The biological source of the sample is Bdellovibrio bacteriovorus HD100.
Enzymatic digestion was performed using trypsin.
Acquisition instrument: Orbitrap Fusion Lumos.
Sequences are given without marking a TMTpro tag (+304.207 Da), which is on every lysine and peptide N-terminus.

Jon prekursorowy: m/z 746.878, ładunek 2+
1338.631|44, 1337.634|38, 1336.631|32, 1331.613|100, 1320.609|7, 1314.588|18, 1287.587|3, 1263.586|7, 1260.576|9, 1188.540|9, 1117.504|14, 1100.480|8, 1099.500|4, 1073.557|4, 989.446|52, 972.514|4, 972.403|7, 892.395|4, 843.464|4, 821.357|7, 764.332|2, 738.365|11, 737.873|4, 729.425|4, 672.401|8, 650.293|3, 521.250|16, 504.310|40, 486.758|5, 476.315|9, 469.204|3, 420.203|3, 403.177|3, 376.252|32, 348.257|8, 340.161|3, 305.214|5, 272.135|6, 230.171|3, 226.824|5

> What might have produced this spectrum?
AQPAGNETMNR (firm)

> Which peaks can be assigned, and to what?
272.135: y2-17
305.214: tag ion
340.161: internal PAGN
348.257: a1
376.252: b1
403.177: y3-17
420.203: y3
469.204: internal PAGNE
476.315: a2
504.310: b2
521.250: y4
650.293: y5
672.401: b4
729.425: b5
737.873: precursor-18(2+)
738.365: precursor-17(2+)
764.332: y6
821.357: y7
843.464: b6
892.395: y8
972.514: b7
989.446: y9
1073.557: b8
1099.500: y10-18
1100.480: y10-17
1117.504: y10

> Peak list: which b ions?
b1, b2, b4, b5, b6, b7 and b8.

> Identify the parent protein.
Putative K(+)-stimulated pyrophosphate-energized sodium pump (ppa, Q6MMC1), residues 30 to 40.

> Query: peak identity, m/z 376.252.
At m/z 376.252: b1, corresponding to the first residue (A), charge 1+.

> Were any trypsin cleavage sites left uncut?
None.